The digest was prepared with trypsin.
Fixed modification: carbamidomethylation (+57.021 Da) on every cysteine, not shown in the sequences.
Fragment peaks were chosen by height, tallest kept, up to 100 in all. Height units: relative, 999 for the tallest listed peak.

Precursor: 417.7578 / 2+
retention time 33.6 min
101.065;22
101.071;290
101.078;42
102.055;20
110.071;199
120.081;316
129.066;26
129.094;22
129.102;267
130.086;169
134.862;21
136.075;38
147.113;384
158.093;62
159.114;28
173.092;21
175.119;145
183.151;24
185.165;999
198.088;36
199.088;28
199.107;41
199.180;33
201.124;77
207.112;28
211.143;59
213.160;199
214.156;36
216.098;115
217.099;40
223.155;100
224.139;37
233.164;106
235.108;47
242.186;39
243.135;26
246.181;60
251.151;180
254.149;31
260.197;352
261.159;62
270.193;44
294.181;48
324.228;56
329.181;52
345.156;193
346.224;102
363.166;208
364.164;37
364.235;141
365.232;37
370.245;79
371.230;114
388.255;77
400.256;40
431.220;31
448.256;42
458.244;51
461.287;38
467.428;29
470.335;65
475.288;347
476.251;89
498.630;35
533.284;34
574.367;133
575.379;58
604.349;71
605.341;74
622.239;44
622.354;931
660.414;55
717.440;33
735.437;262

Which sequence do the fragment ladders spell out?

Precursor m/z 417.7578, charge 2+, neutral mass 833.501 Da.

y ladder, starting at 19.018 for water plus a proton, read from the C-terminus:
y1 147.113: +128.095 = K
y2 260.197: +113.084 = L/I
y3 388.255: +128.058 = Q
y4 475.288: +87.033 = S
y5 622.354: +147.066 = F
y6 735.437: +113.083 = L/I
Difference between MH+ and the last y ion: 99.07 = V

Match = VLFSQLK, mass (calc.) = 833.501 Da. Note that the steps do not separate L from I.

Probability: 0.99
Assigned peaks: [(147.113, "y1"), (260.197, "y2"), (388.255, "y3"), (475.288, "y4"), (622.354, "y5"), (735.437, "y6"), (213.160, "b2"), (129.102, "y1-18"), (130.086, "y1-17"), (242.186, "y2-18"), (370.245, "y3-18"), (371.230, "y3-17"), (604.349, "y5-18"), (185.165, "a2"), (198.088, "internal-SQ-18"), (207.112, "internal-FS-28"), (216.098, "internal-SQ"), (217.099, "internal-FS-18"), (233.164, "internal-LF-28"), (235.108, "internal-FS"), (261.159, "internal-LF"), (329.181, "internal-SQL"), (345.156, "internal-FSQ-18"), (363.166, "internal-FSQ"), (476.251, "internal-LFSQ"), (101.071, "imm. Q"), (120.081, "imm. F")]